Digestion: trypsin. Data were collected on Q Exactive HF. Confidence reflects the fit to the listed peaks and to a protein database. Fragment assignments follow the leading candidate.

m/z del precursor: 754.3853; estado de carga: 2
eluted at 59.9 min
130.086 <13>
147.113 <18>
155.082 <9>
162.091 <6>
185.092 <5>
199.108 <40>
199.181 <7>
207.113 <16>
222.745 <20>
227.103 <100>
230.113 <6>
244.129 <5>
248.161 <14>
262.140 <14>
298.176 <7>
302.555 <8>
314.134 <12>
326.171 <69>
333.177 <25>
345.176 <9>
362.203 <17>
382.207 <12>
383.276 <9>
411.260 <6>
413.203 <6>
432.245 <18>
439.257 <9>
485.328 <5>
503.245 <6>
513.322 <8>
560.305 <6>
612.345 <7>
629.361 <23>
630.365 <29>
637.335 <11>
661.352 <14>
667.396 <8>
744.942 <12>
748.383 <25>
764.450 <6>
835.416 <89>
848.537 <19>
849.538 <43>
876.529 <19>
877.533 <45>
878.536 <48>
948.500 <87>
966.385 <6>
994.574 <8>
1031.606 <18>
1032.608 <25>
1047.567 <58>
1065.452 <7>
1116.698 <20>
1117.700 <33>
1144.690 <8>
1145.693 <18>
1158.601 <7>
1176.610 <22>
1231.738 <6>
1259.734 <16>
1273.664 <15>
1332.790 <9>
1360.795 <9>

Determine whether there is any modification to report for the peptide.
Negative.

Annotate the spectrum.
147.113 = y1 | 262.140 = y2 | 333.177 = y3 | 432.245 = y4 | 560.305 = y5 | 661.352 = y6 | 748.383 = y7 | 835.416 = y8 | 948.500 = y9 | 1047.567 = y10 | 1176.610 = y11 | 1273.664 = y12 | 637.335 = y12(2+) | 130.086 = y1-NH3 | 244.129 = y2-H2O | 1158.601 = y11-H2O | 207.113 = a2 | 314.134 = int SPE | 326.171 = int PEV | 413.203 = int SPEV | 439.257 = int PEVI

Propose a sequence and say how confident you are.
FSPEVISSTQVADK (firm, 99%)
Further peaks fit a co-eluting peptide: IIREPGPLPGINTK, 2+, precursor 752.95. Ions: 248.161 = y2 | 362.203 = y3 | 383.276 = b3 | 629.361 = y6 | 876.529 = b8